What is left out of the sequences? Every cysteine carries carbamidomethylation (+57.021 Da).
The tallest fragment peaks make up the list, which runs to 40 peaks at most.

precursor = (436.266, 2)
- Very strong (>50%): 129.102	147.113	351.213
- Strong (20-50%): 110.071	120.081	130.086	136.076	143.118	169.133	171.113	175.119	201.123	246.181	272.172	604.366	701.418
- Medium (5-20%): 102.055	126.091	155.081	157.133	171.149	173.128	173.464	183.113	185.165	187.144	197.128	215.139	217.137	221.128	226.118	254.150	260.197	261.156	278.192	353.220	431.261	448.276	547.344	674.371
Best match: VAPGVTSLK [almost certain]
Mods: none; Elemental formula: C39H70N10O12; Monoisotopic mass: 870.5175 Da; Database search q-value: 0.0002; Residues the ladder does not order: V1-A2, T6-S7
Fragment ions:
- 129.102: y1-H2O
- 130.086: y1-NH3
- 143.118: a2
- 147.113: y1
- 155.081: int(PG)
- 171.113: b2
- 173.128: int(VT-CO)
- 183.113: int(VT-H2O)
- 201.123: int(VT)
- 226.118: int(APG)
- 254.150: int(PGV)
- 260.197: y2
- 351.213: y7++
- 448.276: y4
- 547.344: y5
- 604.366: y6
- 701.418: y7

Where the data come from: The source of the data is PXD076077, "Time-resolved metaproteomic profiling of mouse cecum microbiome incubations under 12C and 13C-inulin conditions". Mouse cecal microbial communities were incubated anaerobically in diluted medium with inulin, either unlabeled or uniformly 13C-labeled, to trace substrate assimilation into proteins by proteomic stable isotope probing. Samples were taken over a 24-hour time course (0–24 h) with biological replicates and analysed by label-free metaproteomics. Proteins were proteolysed with trypsin. The mass spectrometer used was Orbitrap Fusion, with HCD as the fragmentation method.